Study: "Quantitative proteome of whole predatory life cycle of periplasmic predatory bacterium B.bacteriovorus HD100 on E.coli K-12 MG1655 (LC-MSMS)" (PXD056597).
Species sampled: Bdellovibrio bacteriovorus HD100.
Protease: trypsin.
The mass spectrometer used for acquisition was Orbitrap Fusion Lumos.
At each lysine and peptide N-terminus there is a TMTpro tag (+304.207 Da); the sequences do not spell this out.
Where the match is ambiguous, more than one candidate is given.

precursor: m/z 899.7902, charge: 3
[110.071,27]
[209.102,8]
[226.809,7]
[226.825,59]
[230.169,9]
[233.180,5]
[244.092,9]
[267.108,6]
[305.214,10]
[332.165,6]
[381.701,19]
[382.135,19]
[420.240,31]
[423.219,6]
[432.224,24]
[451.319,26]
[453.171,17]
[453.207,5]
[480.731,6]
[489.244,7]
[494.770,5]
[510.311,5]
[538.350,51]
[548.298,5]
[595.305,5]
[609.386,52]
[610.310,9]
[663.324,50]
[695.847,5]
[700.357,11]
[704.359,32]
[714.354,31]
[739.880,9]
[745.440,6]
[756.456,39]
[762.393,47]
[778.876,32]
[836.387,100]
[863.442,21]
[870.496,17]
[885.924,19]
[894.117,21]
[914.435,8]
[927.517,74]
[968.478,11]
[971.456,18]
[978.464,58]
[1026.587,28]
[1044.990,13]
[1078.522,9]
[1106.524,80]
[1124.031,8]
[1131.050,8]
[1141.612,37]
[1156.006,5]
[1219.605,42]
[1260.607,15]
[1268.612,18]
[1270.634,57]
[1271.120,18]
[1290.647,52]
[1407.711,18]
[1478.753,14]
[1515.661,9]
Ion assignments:
451.319 y1
538.350 y2
609.386 y3
756.456 y4
870.496 y5
927.517 y6
1026.587 y7
1141.612 y8
1407.711 y10
704.359 y10 2+
1478.753 y11
739.880 y11 2+
968.478 y15 2+
420.240 b1
548.298 b2
663.324 b3
762.393 b4
863.442 b5
978.464 b6
1106.524 b7
1219.605 b8
1290.647 b9
714.354 b10 2+
778.876 b11 2+
836.387 b12 2+
885.924 b13 2+
914.435 b14 2+
971.456 b15 2+
1044.990 b16 2+
1124.031 b18 2+
695.847 y10-NH3 2+
1131.050 y18-NH3 2+
894.117 precursor-NH3 3+
209.102 AH internal
244.092 QD internal
267.108 HE internal
382.135 HED internal
453.171 AHED internal
110.071 imm. H
305.214 intact tag
Best candidate: DQDVTDQIAHEDVGNFASK (prob. 99%)
Elemental formula: C103[13C]14H183N27[15N]4O41; Explained intensity: 78%; Backbone bonds with an ion: 18 of 18; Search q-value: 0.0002; Precursor neutral mass: 2696.349 Da; Stretches of unproven order: none